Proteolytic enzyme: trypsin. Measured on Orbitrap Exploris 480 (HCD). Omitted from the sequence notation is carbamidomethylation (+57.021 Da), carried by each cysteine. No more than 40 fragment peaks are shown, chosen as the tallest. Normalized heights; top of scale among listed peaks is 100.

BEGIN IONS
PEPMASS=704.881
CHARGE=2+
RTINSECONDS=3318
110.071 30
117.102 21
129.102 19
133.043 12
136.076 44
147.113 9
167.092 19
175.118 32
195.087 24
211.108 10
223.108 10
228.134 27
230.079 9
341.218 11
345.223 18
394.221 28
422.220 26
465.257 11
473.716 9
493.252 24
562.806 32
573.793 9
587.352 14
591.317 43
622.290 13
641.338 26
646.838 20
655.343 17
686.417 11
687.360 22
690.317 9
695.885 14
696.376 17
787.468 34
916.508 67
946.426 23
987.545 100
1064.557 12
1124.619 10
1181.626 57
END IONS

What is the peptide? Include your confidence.
  VQGHAETVLEAVR | 99%

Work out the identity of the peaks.
m/z 110.071: immonium H
m/z 167.092: int. GH-CO
m/z 175.118: y1
m/z 195.087: int. GH
m/z 211.108: b2-NH3
m/z 228.134: b2
m/z 345.223: y3
m/z 465.257: a5
m/z 493.252: b5
m/z 562.806: y10^2
m/z 587.352: y5
m/z 591.317: y11^2
m/z 622.290: b6
m/z 646.838: y12-NH3^2
m/z 655.343: y12^2
m/z 686.417: y6
m/z 787.468: y7
m/z 916.508: y8
m/z 987.545: y9
m/z 1181.626: y11

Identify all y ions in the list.
y1, y3, y5, y6, y7, y8, y9, y10, y11 and y12.

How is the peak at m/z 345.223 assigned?
The peak at m/z 345.223 belongs to y3, i.e. the last 3 residues (AVR), charge 1+.

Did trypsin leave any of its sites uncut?
No site was missed.

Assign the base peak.
It is y9 at m/z 987.545: the last 9 residues (AETVLEAVR), charge 1+.